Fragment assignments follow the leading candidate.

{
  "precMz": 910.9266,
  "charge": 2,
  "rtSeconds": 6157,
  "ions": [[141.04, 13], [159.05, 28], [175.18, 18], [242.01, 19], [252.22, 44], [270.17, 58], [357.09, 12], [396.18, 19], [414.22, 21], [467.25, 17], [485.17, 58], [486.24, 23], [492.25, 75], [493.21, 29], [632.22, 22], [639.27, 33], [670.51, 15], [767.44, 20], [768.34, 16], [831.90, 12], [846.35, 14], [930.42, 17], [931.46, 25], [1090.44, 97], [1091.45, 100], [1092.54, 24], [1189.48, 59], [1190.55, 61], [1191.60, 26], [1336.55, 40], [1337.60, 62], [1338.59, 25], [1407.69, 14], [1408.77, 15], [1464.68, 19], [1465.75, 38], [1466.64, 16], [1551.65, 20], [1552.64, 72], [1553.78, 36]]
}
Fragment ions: 1090.44: y8 | 492.25: y4 | 1189.48: y9 | 270.17: b2 | 485.17: b5 | 252.22: b2-H2O | 1336.55: y10 | 639.27: y5 | 493.21: y4+i | 486.24: b5+i | 632.22: b6 | 414.22: b4 | 767.44: y6 or y13-H2O(2+) | 1551.65: y13 | 396.18: b4-H2O | 1464.68: y12 | 242.01: a2 | 175.18: y1 | 930.42: y7 | 467.25: b5-H2O | 1407.69: y11 | 357.09: b3
Peptide: [Acetyl]-VQSGAFVC[Carbamidomethyl]YQFPGYR (highly likely)
Mass error: +1.9 ppm
Intensity explained: 55%
Order taken from the database: V1-Q2, Y9-Q10, P12-Y14

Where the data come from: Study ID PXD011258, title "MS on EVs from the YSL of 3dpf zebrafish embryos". Source organism: Danio rerio. The sample: material: extracellular vesicles. The digest was prepared with trypsin. Spectra were acquired by HCD fragmentation; the instrument was LTQ Orbitrap. Fragment tolerance: 0.5 m/z.